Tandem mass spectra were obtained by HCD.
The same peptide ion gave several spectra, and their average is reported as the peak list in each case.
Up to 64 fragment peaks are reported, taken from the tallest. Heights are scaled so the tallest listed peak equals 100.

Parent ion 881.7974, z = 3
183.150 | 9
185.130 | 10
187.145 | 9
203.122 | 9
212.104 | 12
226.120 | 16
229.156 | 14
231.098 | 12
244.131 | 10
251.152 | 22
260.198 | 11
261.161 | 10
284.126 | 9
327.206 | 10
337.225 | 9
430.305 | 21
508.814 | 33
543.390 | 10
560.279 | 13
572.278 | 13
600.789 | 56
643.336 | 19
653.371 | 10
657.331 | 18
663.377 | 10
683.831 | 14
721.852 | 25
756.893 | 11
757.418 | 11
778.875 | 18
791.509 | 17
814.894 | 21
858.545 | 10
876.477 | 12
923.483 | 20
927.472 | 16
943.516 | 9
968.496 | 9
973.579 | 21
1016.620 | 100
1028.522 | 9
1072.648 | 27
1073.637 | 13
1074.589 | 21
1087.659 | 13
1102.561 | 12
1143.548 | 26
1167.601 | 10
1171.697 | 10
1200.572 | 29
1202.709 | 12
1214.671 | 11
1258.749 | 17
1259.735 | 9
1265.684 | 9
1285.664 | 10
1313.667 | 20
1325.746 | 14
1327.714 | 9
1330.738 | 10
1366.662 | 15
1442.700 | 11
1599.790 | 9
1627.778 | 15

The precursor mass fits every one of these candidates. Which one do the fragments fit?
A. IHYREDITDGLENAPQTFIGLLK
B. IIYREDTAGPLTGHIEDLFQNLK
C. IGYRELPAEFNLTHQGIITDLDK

A; IHYREDITDGLENAPQTFIGLLK. Totals of matched b and y ions: 22 for A, 6 for B and 1 for C.

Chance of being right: 0.99
Peak assignments: 260.20 [y2]; 187.15 [y3 2+]; 430.31 [y4]; 543.39 [y5]; 791.51 [y7]; 1016.62 [y9]; 508.81 [y9 2+]; 1087.66 [y10]; 1330.74 [y12]; 251.15 [b2]; 927.47 [b7]; 1028.52 [b8]; 1143.55 [b9]; 572.28 [b9 2+]; 1200.57 [b10]; 600.79 [b10 2+]; 1313.67 [b11]; 657.33 [b11 2+]; 1442.70 [b12]; 721.85 [b12 2+]; 778.88 [b13 2+]; 1627.78 [b14]; 1285.66 [a11]; 1599.79 [a14]; 226.12 [internal PQ]; 261.16 [internal FI]